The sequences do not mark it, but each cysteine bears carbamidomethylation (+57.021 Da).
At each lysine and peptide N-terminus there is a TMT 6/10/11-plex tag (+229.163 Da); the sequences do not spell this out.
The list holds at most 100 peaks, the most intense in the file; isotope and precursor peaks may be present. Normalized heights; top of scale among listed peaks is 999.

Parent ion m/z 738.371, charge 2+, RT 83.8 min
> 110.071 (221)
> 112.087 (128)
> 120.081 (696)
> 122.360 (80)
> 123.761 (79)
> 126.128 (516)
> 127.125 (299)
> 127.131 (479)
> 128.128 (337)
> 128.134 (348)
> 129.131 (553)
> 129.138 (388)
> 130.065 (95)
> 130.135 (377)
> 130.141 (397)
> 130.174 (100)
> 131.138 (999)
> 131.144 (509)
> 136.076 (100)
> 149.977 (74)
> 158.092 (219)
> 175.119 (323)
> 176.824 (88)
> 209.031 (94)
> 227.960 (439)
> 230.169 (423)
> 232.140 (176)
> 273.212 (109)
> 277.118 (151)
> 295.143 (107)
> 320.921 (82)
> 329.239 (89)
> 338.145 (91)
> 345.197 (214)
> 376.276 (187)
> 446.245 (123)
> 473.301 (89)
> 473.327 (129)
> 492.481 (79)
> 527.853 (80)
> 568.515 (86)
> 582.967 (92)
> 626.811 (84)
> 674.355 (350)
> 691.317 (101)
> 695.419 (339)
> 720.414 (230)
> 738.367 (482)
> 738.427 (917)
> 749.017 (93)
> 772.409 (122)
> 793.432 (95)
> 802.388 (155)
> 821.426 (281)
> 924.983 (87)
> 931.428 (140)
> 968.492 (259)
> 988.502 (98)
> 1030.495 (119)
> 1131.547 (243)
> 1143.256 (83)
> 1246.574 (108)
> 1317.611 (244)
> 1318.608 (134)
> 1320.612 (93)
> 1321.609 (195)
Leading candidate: DTVEFFFEGR (confidence 99%)
PTMs: only the fixed ones; Intensity explained: 63%; Bond coverage: 8 of 9; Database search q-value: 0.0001; From protein: Moesin/ezrin/radixin homolog 1 (Cdep, A8JQT5); Protein positions: 324-333; Precursor neutral mass: 1474.727 Da; Order not fixed by the main ion series: F7-E8
Ion assignments:
131.138 reporter ion
120.081 Imm-F
129.131 reporter ion
126.128 reporter ion
131.144 reporter ion
738.367 p(2+)
127.131 reporter ion
230.169 tag ion
130.141 reporter ion
129.138 reporter ion
130.135 reporter ion
674.355 b4
128.134 reporter ion
128.128 reporter ion
175.119 y1
127.125 reporter ion
821.426 b5
968.492 b6
1131.547 y9
158.092 y1-NH3
345.197 b1
232.140 y2
802.388 y6
931.428 y7
112.087 Imm-R-NH3
446.245 b2
1030.495 y8
793.432 a5

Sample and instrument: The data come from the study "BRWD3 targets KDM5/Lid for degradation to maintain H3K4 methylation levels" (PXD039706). The sample comes from Drosophila melanogaster. The sample: material: embryos; time: 18-24 h after egg laying; extract: anti-HA immunoprecipitation; mixed conditions: BRWD3-HA IP and Oregon-R control IP, 3 replicates each. Digestion enzyme: trypsin. Spectra were recorded on Orbitrap Fusion using HCD fragmentation.